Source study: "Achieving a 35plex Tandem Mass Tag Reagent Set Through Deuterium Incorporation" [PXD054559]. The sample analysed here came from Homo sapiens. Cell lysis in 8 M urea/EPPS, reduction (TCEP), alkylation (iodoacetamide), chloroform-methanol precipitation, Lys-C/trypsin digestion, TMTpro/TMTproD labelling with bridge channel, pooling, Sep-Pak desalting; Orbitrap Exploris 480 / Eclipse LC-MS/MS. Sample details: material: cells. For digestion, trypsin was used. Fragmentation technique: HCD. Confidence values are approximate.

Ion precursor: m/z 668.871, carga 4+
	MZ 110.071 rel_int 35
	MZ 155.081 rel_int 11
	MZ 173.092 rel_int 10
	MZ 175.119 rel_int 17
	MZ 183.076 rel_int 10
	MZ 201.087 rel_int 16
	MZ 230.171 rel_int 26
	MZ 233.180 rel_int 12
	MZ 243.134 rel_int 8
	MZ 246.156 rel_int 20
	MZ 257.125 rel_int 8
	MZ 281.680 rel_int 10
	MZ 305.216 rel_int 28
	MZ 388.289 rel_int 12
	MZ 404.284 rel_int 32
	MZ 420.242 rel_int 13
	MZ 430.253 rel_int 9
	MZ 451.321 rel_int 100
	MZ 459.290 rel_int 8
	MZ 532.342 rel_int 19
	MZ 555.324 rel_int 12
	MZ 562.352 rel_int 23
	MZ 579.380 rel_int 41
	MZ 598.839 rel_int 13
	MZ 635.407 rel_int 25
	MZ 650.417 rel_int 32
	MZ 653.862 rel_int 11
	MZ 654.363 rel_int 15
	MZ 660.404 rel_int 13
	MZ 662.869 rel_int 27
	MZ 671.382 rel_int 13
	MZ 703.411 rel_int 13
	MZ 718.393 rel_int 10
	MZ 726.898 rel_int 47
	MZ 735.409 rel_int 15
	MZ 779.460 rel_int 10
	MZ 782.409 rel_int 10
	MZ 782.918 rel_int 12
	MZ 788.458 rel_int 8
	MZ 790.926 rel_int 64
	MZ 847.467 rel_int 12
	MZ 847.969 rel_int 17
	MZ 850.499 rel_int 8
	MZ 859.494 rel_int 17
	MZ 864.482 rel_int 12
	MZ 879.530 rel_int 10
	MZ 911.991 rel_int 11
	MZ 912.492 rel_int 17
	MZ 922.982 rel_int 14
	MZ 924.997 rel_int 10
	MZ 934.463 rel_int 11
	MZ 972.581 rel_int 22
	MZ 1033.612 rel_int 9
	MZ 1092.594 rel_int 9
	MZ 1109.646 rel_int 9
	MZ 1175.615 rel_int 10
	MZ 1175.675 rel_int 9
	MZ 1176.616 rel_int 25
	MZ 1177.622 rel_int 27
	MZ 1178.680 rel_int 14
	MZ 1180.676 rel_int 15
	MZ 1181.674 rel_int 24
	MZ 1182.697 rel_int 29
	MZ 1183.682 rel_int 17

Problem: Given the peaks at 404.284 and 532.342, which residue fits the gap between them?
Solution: The peaks are 128.058 apart, matching glutamine (Q) with residue mass 128.059.

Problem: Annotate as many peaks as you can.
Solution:
y1+ +K[TMTpro]	451.321
y2+ +Q	579.380
y3+ +A	650.417
y4+ +E	779.460
y5+ +A	850.499
b1+ +[TMTpro]-V	404.284
b2+ +Q	532.342
b3+ +Q	660.404
b4+ +Q	788.458
b5+ +A	859.494
b6+ +L	972.581
b7+ +H	1109.646
b7++	555.324
b8++ +S	598.839
b9++ +Q	662.869
b10++ +Q	726.898
b11++ +Q	790.926
b12++ +L	847.467
b13++ +E	911.991
y2-NH3+	562.352
y2-NH3++	281.680
b9-H2O++	653.862
b9-NH3++	654.363
b10-NH3++	718.393
internal EA-CO	173.092
internal EA-H2O	183.076
internal EA	201.087
internal LE	243.134
internal QQ	257.125
H immonium	110.071
tag ion	305.216
b12++ M+1	847.969
b13++ M+1	912.492

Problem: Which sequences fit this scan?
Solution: [TMTpro]-VQQQALHSQQQLEAEAQK[TMTpro]
Estimated confidence: 99%

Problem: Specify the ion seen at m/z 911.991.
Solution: Ion b13++ is the peak at m/z 911.991: the first 13 residues (VQQQALHSQQQLE), charge 2+.

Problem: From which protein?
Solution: Pericentrin (PCNT, O95613), residues 2811 to 2828.